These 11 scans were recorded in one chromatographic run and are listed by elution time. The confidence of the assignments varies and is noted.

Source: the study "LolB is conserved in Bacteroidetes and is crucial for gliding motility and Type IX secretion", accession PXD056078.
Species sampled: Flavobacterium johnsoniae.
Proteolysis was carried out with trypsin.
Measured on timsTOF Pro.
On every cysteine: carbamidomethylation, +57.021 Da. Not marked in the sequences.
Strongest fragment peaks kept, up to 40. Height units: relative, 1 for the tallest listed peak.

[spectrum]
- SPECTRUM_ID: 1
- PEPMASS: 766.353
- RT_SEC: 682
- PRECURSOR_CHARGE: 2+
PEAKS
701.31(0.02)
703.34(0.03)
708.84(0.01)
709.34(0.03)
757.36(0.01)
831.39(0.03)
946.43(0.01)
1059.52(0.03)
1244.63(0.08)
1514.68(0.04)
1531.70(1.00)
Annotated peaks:
701.31  b7
703.34  y7
708.84  y14^2+
757.36  prec-18^2+
831.39  y8
946.43  y9
1059.52  y10
1244.63  y12
1531.70  prec
Rank 1: DGDGKIDQGATSPDR (prob. 90%)
Monoisotopic mass: 1530.6910 Da
Cleavages seen: 6 of 14
Source protein: Iron complex outermembrane recepter protein (SAMN05444388_101738, A0A1M5H7Y5)
Location: 917-931

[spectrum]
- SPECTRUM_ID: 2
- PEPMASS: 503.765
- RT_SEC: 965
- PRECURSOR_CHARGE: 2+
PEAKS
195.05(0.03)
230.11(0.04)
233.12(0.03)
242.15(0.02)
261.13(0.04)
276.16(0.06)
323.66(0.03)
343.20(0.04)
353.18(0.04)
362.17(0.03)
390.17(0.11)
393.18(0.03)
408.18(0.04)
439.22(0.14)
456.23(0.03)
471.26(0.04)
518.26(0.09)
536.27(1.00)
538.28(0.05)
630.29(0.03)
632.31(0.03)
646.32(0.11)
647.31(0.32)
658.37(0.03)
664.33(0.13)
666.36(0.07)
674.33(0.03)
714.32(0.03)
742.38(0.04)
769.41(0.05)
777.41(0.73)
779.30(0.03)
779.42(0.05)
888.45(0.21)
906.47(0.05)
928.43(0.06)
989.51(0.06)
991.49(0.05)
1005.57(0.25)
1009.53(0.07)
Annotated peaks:
230.11  b2
276.16  y2
323.66  y5-18^2+
343.20  b3
390.17  int(PYE)
439.22  y3
471.26  b4
518.26  y4-18
536.27  y4
646.32  y5-18
647.31  y5-17
664.33  y5
777.41  y6
888.45  y7-17
Rank 1: TQLQPYEK (prob. 99%)
Monoisotopic mass: 1005.5131 Da
Cleavages seen: 5 of 7
Source protein: WGR domain protein (Fjoh_4733, A5FAP3)
Location: 569-576

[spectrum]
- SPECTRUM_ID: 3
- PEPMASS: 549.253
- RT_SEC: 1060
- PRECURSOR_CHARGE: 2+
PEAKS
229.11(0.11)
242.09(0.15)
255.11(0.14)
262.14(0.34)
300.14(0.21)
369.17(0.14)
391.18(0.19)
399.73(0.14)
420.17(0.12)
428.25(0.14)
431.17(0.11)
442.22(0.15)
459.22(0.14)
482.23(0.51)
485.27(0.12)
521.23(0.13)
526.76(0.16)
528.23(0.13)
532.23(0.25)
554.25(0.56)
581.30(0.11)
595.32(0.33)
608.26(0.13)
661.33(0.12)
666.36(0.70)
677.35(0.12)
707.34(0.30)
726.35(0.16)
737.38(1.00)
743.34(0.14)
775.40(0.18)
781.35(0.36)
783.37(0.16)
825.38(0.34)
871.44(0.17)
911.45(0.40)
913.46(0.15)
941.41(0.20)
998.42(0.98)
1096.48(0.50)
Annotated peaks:
262.14  y2
391.18  y3
431.17  b4
521.23  int(LYED)
554.25  y4
941.41  y7
998.42  y8
Rank 1: VGCNLYEDK (prob. 99%)
Monoisotopic mass: 1096.4859 Da
Cleavages seen: 6 of 8
Source protein: Thiamine-monophosphate kinase (thiL, A0A1J7CCQ4)
Location: 256-264

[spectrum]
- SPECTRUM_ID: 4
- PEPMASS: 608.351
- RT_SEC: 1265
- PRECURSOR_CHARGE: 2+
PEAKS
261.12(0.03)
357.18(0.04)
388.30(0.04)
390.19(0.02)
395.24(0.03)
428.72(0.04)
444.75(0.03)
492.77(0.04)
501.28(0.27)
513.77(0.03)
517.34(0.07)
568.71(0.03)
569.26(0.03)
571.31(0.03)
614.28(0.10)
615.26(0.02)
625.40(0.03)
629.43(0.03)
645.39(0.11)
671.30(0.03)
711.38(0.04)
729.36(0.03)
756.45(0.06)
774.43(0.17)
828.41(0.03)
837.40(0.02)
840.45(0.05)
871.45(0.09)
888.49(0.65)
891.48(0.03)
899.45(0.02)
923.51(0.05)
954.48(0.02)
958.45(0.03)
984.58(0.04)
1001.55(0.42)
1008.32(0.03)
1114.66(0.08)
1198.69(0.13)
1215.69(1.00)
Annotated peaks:
444.75  y7^2+
492.77  y8-17^2+
501.28  y8^2+
517.34  y4
571.31  b5
645.39  y5
774.43  y6
828.41  b7
871.45  y7-17
888.49  y7
1001.55  y8
1114.66  y9
1215.69  prec
Rank 1: TLINEQELKK (prob. 99%)
Monoisotopic mass: 1214.6871 Da
Cleavages seen: 7 of 9

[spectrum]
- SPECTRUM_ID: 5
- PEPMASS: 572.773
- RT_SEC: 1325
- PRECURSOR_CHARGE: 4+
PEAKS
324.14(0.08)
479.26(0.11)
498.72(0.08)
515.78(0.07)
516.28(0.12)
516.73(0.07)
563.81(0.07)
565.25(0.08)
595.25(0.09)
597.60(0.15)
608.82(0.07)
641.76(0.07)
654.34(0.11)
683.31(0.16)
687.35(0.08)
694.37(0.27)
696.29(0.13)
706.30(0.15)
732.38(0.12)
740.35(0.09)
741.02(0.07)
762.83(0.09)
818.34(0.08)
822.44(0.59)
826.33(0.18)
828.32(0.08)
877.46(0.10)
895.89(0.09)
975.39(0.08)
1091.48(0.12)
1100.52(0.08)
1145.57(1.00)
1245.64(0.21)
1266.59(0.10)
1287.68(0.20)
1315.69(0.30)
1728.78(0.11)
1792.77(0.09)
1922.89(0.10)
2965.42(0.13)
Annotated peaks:
641.76  y11^2+
818.34  y14-17^2+
826.33  y7
1100.52  y19-17^2+
1287.68  a12
1315.69  b12
Rank 1: AGIEKHELKGDHFMMNDGMK (prob. 60%); anything else (prob. 40%)

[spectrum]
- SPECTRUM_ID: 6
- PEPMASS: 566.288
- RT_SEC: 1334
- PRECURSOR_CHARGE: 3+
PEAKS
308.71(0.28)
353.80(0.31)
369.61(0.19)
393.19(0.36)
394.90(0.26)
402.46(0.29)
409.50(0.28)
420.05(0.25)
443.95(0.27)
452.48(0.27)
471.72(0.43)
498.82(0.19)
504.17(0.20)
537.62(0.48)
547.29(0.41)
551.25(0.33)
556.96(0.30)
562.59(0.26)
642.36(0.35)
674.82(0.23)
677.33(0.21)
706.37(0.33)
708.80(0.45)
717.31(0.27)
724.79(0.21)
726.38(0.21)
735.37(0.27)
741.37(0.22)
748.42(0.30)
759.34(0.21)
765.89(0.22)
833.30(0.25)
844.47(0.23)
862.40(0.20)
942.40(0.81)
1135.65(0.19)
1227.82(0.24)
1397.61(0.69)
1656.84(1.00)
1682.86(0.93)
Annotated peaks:
471.72  y7^2+
717.31  y5
Rank 1: TKQVALNPQYDYEK (prob. 60%); anything else (prob. 40%)

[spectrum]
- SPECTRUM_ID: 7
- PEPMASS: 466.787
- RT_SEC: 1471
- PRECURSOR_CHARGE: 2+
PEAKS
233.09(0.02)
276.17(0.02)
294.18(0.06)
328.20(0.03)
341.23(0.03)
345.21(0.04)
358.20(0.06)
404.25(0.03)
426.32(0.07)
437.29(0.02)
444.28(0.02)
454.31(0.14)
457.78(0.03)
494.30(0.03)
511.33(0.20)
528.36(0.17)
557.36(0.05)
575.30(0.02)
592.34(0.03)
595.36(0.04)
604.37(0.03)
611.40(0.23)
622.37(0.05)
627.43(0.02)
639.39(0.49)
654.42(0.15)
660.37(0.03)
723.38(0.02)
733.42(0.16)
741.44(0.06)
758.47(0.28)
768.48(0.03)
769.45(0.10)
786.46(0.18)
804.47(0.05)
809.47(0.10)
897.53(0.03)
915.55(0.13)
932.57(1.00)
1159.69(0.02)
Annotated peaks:
276.17  y2-18
294.18  y2
341.23  b3
454.31  b4
457.78  prec-18^2+
494.30  b5-17
511.33  b5
592.34  y5
611.40  a6
622.37  b6-17
639.39  b6
758.47  a7
786.46  b7
932.57  prec
Rank 1: RIALGQFK (prob. 95%)
Monoisotopic mass: 931.5603 Da
Cleavages seen: 5 of 7
Source protein: Translation initiation factor IF-2 (infB, A5FJF9)
Location: 746-753

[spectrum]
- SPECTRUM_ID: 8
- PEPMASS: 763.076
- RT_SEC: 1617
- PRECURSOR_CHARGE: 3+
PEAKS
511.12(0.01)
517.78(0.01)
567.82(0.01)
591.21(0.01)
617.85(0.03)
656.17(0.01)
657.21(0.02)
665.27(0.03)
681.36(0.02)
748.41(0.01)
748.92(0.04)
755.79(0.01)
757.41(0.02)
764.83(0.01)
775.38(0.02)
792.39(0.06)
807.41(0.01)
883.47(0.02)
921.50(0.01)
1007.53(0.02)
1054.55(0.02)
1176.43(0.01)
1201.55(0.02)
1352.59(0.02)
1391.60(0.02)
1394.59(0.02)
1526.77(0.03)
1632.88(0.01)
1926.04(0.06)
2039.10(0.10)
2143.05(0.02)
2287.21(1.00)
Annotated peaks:
567.82  y10^2+
748.41  b14^2+
757.41  prec-17^3+
775.38  y7-17
792.39  y7
921.50  b9-18
1054.55  b10
1632.88  b16-17
1926.04  y18
2039.10  y19
Rank 1: TFIGTHPGKDVTIKPGTFNEK (prob. 90%)
Monoisotopic mass: 2286.2008 Da
Cleavages seen: 5 of 20
Source protein: TonB-dependent transporter Oar-like beta-barrel domain-containing protein (Fjoh_3841, A5FD66)
Location: 258-278

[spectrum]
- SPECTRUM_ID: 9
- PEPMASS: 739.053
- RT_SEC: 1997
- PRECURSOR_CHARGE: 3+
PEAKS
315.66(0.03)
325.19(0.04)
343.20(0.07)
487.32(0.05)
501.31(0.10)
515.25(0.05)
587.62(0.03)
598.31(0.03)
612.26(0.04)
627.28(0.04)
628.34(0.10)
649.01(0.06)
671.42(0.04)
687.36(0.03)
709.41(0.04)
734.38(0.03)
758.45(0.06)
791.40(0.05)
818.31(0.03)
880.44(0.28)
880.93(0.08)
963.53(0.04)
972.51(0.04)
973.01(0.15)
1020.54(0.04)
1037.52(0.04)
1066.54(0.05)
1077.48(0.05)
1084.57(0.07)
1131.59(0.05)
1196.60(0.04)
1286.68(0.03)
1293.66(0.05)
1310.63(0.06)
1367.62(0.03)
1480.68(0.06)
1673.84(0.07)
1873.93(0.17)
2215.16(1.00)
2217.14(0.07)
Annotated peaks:
325.19  b4-18
343.20  b4
501.31  y5
598.31  b12^2+
671.42  y7
758.45  y8
880.44  y17^2+
972.51  y19^2+
1020.54  y10
1131.59  y11-17
1310.63  b13
2215.16  prec
Rank 1: TGIAISGKSDHQDFSGIGAVVR (prob. 90%)
Monoisotopic mass: 2214.1393 Da
Cleavages seen: 8 of 21
Source protein: Susd and RagB outer membrane lipoprotein (SAMN05444388_10227, A0A1M5IBB6)
Location: 320-341

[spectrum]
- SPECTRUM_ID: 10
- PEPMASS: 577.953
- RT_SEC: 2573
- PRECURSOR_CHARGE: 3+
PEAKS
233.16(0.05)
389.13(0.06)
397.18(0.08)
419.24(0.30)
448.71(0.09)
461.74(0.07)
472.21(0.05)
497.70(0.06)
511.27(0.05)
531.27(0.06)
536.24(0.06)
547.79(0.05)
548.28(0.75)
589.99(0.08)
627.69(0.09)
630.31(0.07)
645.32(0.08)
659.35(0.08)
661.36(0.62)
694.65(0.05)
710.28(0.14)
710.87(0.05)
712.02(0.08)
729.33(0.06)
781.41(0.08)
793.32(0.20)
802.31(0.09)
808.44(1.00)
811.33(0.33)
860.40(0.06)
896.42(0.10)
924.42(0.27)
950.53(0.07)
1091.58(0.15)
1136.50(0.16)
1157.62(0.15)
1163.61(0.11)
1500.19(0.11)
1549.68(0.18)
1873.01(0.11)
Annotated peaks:
389.13  int(DGDT)
419.24  y3
536.24  b9^2+
548.28  y4
661.36  y5
710.28  b6
793.32  b7-18
808.44  y6
811.33  b7
896.42  a8
924.42  b8
Rank 1: M(ox)FKDGDTIFIEPFR (prob. 90%)
Monoisotopic mass: 1730.8338 Da
Cleavages seen: 6 of 13

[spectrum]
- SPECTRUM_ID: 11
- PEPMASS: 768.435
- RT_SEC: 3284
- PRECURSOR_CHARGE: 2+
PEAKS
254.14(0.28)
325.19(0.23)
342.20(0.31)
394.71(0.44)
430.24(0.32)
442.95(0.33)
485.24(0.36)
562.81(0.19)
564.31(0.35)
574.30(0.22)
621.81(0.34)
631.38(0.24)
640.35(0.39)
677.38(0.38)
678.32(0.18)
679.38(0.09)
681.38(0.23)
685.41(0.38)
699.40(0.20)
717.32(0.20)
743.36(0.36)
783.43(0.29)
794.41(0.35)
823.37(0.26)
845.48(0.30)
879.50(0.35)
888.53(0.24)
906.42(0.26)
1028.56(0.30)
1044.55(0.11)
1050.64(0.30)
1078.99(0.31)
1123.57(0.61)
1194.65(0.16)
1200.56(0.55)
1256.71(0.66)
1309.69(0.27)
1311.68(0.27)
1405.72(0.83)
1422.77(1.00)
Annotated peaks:
342.20  b3
679.38  y6
879.50  y8
1194.65  y11
1309.69  y12
1405.72  y13-17
1422.77  y13
Rank 1: LIDAPFISFVTQGK (prob. 90%)
Monoisotopic mass: 1534.8395 Da
Cleavages seen: 5 of 13
Source protein: Transcriptional regulator, AraC family (SAMN05444388_104344, A0A1M5MXR9)
Location: 51-64